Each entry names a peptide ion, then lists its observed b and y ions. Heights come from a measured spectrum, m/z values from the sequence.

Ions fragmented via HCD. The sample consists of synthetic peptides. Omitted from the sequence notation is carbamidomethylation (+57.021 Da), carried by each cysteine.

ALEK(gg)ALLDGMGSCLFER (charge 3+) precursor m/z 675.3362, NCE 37
175.119 350 y1
185.128 250 b2
226.119 30 y3(2+)
304.162 90 y2
314.177 100 b5(2+)
362.676 40 y5(2+)
427.261 110 b7(2+)
451.230 290 y3
556.309 120 b4
564.314 320 y4
627.346 80 b5
724.345 330 y5
740.430 90 b6
811.377 260 y6
853.514 30 b7
868.398 999 y7
999.439 100 y8
1025.563 60 b9
1056.460 270 y9
1171.487 260 y10
1284.571 100 y11
1397.655 50 y12
1468.692 30 y13

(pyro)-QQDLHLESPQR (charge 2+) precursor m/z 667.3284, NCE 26
175.119 130 y1
240.098 60 b2
303.178 20 y2
355.125 280 b3
400.230 300 y3
433.728 969 y7(2+)
468.209 40 b4
487.262 689 y4
490.270 380 y8(2+)
547.783 120 y9(2+)
605.268 869 b5
616.305 859 y5
718.352 390 b6
729.389 999 y6
847.394 400 b7
866.448 390 y7
934.427 140 b8
979.532 10 y8
1094.559 10 y9
1159.538 50 b10

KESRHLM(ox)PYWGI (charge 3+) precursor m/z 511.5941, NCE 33
132.102 979 y1
189.123 999 y2
258.145 50 b2
375.203 30 y3
376.214 60 b6(2+)
449.732 500 b7(2+)
498.258 140 b8(2+)
501.278 20 b4
579.790 400 b9(2+)
594.803 30 y9(2+)
672.830 110 b10(2+)
701.340 390 b11(2+)
751.421 80 b6
898.456 180 b7
1158.572 20 b9

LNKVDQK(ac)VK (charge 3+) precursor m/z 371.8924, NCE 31
147.113 549 y1
228.134 40 b2
246.181 220 y2
416.287 440 y3
443.771 310 y7(2+)
500.793 70 y8(2+)
544.345 290 y4
659.372 809 y5
698.383 40 b6
758.441 999 y6

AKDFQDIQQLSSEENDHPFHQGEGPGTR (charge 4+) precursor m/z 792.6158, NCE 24
200.139 100 b2
473.735 100 b8(2+)
537.764 300 b9(2+)
590.293 50 b5
591.786 100 y11(2+)
594.306 150 b10(2+)
631.942 100 y17(3+)
637.822 100 b11(2+)
660.316 100 y12(2+)
660.953 150 y18(3+)
673.326 100 y7
698.647 100 y19(3+)
705.320 100 b6
741.333 50 y20(3+)
774.851 100 y14(2+)
784.020 100 y21(3+)
801.385 50 y8
818.404 200 b7
832.379 100 b21(3+)
839.372 150 y15(2+)
903.893 150 y16(2+)
946.463 150 b8
947.409 350 y17(2+)
990.108 100 y26(3+)
990.925 999 y18(2+)
1047.467 300 y19(2+)
1074.521 150 b9
1111.496 150 y20(2+)

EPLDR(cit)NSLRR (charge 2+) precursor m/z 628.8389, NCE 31
175.119 320 y1
227.103 10 b2
401.736 849 y6(2+)
455.214 60 b4
459.249 50 y7(2+)
515.791 30 y8(2+)
531.336 30 y4
564.318 999 y9(2+)
645.379 70 y5
802.464 20 y6
1082.559 70 b9

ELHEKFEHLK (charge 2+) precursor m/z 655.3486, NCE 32
147.113 230 y1
243.134 38 b2
260.197 346 y2
380.193 423 b3
397.256 218 y3
509.235 141 b4
525.754 154 b8(2+)
526.298 64 y4
534.285 999 y8(2+)
582.296 295 b9(2+)
590.827 179 y9(2+)
637.330 166 b5
673.367 218 y5
784.399 218 b6
801.462 435 y6
913.441 141 b7
930.504 512 y7
1050.500 166 b8
1067.563 154 y8
1163.584 77 b9

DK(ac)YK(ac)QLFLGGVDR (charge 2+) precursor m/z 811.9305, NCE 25
175.119 90 y1
286.140 709 b2
290.146 190 y2
389.214 50 y3
446.236 210 y4
449.203 360 b3
503.257 999 y5
504.263 200 b7(2+)
587.833 40 y10(2+)
616.341 559 y6
619.309 320 b4
669.364 200 y11(2+)
747.367 190 b5
754.417 50 y12(2+)
763.410 769 y7
860.451 330 b6
876.494 490 y8
1004.552 589 y9
1007.520 200 b7
1120.604 160 b8
1174.658 380 y10
1177.625 40 b9
1234.647 20 b10
1333.715 20 b11
1337.721 340 y11

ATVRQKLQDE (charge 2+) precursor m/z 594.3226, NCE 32
148.060 240 y1
173.092 190 b2
263.087 330 y2
391.146 320 y3
399.253 210 b7(2+)
428.262 240 b4
463.283 549 b8(2+)
508.280 120 y8(2+)
520.796 999 b9(2+)
556.320 330 b5
558.804 150 y9(2+)
684.415 859 b6
797.499 989 b7
916.485 150 y7
925.558 280 b8